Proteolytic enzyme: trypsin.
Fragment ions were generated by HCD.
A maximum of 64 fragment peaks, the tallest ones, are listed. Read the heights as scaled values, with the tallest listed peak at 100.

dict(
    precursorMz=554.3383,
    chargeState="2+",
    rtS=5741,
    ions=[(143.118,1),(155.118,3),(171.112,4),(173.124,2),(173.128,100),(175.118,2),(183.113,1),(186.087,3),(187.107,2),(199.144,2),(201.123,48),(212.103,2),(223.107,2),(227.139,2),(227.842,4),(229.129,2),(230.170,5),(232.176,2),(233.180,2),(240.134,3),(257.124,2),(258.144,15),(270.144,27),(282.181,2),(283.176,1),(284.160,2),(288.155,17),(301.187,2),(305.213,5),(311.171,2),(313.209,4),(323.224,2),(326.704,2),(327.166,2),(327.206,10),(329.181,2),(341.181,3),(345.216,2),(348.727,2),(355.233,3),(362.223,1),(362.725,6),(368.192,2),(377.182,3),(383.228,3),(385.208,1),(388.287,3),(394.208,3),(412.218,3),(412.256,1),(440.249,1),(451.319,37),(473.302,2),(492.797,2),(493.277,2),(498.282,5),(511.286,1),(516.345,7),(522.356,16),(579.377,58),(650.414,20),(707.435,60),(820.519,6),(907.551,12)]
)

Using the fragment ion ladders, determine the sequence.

Precursor at m/z 554.3383 and 2+, hence neutral mass 1106.662 Da.

y-ion ladder, read starting at the C-terminus, from H2O plus a proton (19.018):
y1 451.319: +432.301 = K(+304.21)
y2 522.356: +71.037 = A
y3 579.377: +57.021 = G
y4 650.414: +71.037 = A
y5 707.435: +57.021 = G
y6 820.519: +113.084 = L/I
y7 907.551: +87.032 = S
Gap between the last y ion and the whole peptide (MH+): 200.12 = a gap that could be L/I + S, or T + V

b ladder, starting at 1.007 for a proton, read from the N-terminus:
b2 201.123: +200.116 = a gap that could be L/I + S, or T + V
b3 288.155: +87.032 = S

From these steps alone: (200.116 Da)SLGAGAK(tmtpro). Mass does not tell L from I, so L stands for either.

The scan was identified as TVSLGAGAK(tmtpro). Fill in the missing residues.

The gap of 200.116 is TV, calculated 200.116.
Peptide mass: 1106.662 Da (calculated).

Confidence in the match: very strong, 99%
Identified fragments:
| m/z | ion |
|---|---|
| 143.118 | internal-LG-CO |
| 171.112 | internal-LG |
| 173.128 | a2 |
| 183.113 | b2-H2O |
| 186.087 | internal-GAG |
| 187.107 | internal-VS |
| 201.123 | b2 |
| 240.134 | internal-SLG-H2O |
| 257.124 | internal-GAGA |
| 258.144 | internal-SLG |
| 270.144 | b3-H2O |
| 288.155 | b3 |
| 305.213 | cleaved tag |
| 329.181 | internal-SLGA |
| 383.228 | b4-H2O |
| 440.249 | b5-H2O |
| 451.319 | y1 |
| 511.286 | b6-H2O |
| 522.356 | y2 |
| 579.377 | y3 |
| 650.414 | y4 |
| 707.435 | y5 |
| 820.519 | y6 |
| 907.551 | y7 |